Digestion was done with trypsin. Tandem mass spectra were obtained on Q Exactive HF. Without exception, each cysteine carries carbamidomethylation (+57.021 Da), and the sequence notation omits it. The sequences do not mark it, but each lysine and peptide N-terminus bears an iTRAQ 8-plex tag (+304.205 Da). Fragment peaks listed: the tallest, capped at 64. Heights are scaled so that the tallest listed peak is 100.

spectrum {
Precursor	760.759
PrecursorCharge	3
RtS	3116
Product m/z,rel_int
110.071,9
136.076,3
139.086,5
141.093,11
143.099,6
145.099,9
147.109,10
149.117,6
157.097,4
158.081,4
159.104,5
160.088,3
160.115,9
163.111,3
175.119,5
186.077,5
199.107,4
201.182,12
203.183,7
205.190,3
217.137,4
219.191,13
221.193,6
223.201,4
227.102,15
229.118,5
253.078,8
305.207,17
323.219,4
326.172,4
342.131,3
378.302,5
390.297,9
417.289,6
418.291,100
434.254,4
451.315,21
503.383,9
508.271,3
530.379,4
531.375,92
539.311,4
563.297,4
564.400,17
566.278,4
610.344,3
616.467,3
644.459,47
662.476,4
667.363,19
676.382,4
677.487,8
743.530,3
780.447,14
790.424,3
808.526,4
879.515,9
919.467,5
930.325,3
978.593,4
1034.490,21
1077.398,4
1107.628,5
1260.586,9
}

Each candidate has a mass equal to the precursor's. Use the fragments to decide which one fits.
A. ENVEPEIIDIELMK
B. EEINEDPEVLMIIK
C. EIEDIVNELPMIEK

B

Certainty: 99%
Interpreted peaks: 451.315 [y1], 564.400 [y2], 677.487 [y3], 808.526 [y4], 434.254 [b1], 563.297 [b2], 676.382 [b3], 790.424 [b4], 919.467 [b5], 1034.490 [b6], 1260.586 [b8]